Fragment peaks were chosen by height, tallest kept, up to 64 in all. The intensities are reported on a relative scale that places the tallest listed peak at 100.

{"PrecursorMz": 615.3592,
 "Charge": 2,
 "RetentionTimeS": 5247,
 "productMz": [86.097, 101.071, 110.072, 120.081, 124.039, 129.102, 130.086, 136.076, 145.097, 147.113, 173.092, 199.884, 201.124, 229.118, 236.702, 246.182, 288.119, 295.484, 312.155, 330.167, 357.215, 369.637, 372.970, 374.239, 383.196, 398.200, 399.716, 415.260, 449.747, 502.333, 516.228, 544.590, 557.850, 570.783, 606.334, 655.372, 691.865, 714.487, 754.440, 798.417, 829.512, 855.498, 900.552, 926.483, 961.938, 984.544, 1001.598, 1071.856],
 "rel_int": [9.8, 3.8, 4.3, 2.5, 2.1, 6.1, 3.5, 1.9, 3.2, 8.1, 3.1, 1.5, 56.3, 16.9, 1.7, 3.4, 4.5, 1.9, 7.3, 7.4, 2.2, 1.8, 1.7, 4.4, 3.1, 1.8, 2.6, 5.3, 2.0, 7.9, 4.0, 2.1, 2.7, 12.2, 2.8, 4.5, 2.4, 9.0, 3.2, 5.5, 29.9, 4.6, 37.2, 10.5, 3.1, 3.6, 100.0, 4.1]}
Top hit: DITADVLKQVK
Conf.: secure, 99%
Other candidates: none
Monoisotopic mass: 1228.7027 Da
Bond coverage: 9 of 10
Annotation:
y9 1001.60
a2 201.12
y8 900.55
y7 829.51
b2 229.12
Imm-L/I 86.10
y6 714.49
y1 147.11
y4 502.33
b3 330.17
b3-H2O 312.16
y1-H2O 129.10
y7^2 415.26
internal TAD 288.12
y3 374.24
b5 516.23
Imm-Q 101.07
b9 984.54
y1-NH3 130.09
y2 246.18
internal TA-CO 145.10
internal TA 173.09
b4-H2O 383.20
y10^2 557.85
y3-NH3 357.22

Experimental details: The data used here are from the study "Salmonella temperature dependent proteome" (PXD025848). Species: Salmonella enterica subsp. enterica serovar Typhimurium str. 14028S. The study examines how Salmonella Typhimurium adapts its proteome to growth outside the host, combining nutrient-rich (LB) or minimal (PCN) medium with growth temperatures from 8 °C to 37 °C. Whole-cell lysates of wild-type cultures at late-log phase were analysed by label-free quantification, with three biological replicates per condition. Each lower temperature was compared with 37 °C in the same medium. Recorded for this sample: strain: 14028s (NCTC 12023); genotype: wild type; material: whole cell lysate; treatment: growth temperature 20 °C; medium: LB medium. The protease used was trypsin. MS used: Q Exactive.